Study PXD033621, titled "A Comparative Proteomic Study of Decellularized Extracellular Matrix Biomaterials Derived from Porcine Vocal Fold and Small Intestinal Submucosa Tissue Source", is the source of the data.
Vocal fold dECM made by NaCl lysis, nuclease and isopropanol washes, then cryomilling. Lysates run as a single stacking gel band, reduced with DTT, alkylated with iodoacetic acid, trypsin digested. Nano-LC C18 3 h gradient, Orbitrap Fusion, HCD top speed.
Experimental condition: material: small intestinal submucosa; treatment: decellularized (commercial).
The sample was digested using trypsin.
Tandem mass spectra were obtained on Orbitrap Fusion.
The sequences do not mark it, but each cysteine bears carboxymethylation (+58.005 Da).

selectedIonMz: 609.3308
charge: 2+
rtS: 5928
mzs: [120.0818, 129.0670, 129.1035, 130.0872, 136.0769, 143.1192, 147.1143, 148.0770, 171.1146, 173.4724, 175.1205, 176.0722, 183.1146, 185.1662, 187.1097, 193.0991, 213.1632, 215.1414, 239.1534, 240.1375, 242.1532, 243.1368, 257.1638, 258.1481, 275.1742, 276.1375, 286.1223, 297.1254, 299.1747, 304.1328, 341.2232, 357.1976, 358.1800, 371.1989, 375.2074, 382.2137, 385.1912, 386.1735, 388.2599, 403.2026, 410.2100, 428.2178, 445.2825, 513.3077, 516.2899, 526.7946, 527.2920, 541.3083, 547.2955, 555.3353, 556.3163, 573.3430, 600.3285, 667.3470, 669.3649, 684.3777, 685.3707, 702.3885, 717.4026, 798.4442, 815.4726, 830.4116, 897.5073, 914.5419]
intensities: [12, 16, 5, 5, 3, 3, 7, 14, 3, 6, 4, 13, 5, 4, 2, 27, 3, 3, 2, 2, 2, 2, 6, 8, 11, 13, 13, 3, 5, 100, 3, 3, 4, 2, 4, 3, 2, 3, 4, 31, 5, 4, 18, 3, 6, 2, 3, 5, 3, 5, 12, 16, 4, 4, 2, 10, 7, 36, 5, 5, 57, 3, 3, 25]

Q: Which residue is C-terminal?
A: Residue: lysine (K).

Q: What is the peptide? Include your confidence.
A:
1. (fo)-FQVLEQGLQK	strong

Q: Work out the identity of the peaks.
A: 304.1328 (b(2)), 815.4726 (y(7)), 702.3885 (y(6)), 403.2026 (b(3)), 914.5419 (y(8)), 445.2825 (y(4)), 573.3430 (y(5)), 148.0770 (a(1)), 286.1223 (b(2)-18), 176.0722 (b(1)), 276.1375 (a(2)), 556.3163 (y(5)-17), 120.0818 (imm(F)), 275.1742 (y(2)), 684.3777 (y(6)-18), 258.1481 (y(2)-17), 147.1143 (y(1)), 257.1638 (y(2)-18), 516.2899 (b(4)), 299.1747 (int. QGL), 130.0872 (y(1)-17), 798.4442 (y(7)-17), 129.1035 (y(1)-18), 388.2599 (y(3)), 375.2074 (a(3)), 428.2178 (int. LEQG), 185.1662 (int. VL-28), 600.3285 (prec-18^2+), 143.1192 (int. GL-28), 341.2232 (int. QVL), 897.5073 (y(8)-17), 171.1146 (int. GL), 215.1414 (int. LE-28), 386.1735 (b(3)-17), 213.1632 (int. VL), 830.4116 (b(7)), 243.1368 (int. LE), 371.1989 (int. LEQ), 242.1532 (int. LQ), 385.1912 (b(3)-18)

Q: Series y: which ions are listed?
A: y1, y2, y3, y4, y5, y6, y7 and y8.

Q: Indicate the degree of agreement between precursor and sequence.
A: By calculation the m/z is 609.3299, which means an error of +1.5 ppm.

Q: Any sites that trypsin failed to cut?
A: Count: 0.